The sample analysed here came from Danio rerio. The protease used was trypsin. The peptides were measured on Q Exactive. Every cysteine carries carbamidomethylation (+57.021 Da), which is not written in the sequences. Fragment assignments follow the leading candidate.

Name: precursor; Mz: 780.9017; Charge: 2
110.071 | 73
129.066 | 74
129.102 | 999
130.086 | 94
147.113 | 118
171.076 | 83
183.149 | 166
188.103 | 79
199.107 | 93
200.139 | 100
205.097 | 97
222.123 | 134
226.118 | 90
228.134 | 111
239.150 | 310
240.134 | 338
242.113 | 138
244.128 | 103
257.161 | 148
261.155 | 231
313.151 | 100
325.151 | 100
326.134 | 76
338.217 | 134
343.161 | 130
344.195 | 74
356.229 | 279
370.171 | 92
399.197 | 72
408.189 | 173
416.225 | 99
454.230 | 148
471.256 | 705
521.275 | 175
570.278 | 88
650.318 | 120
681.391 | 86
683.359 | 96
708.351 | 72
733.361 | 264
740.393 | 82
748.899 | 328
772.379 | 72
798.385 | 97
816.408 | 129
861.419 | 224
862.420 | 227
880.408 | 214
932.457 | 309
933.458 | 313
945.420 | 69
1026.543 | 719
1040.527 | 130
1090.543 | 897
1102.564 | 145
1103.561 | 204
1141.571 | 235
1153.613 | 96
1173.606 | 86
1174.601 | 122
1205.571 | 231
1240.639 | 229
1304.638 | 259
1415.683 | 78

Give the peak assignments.
y_1-H2O (129.102) | y_1-NH3 (130.086) | y_1 (147.113) | internal QV-CO (200.139) | internal QV (228.134) | b_2-H2O (239.150) | b_2-NH3 (240.134) | y_2-NH3 (244.128) | b_2 (257.161) | y_2 (261.155) | b_3-H2O (338.217) | internal QVD (343.161) | y_3-CH4SO (344.195) | b_3 (356.229) | y_3 (408.189) | b_4-NH3 (454.230) | b_4 (471.256) | y_4 (521.275) | internal PLTEE (570.278) | y_5 (650.318) | b_6 (681.391) | internal PLTEEL (683.359) | parent-CH4SO^2 (748.899) | parent-NH3^2 (772.379) | y_7-CH4SO (816.408) | y_7 (880.408) | y_9-CH4SO (1026.543) | b_9 (1040.527) | y_9 (1090.543) | y_10-CH4SO (1141.571) | b_10 (1153.613) | y_10 (1205.571) | y_11-CH4SO (1240.639) | y_11 (1304.638)

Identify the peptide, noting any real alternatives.
1) KQVDPLTEELM(ox)NK [0.99]

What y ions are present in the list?
y1, y2, y3, y4, y5, y7, y9, y10 and y11.

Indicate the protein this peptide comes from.
Apolipoprotein A-IV b, tandem duplicate 2 isoform X1 (apoa4b.2, A0AC58HH79), residues 142 to 154 (not unique: other genes encoding it, 2).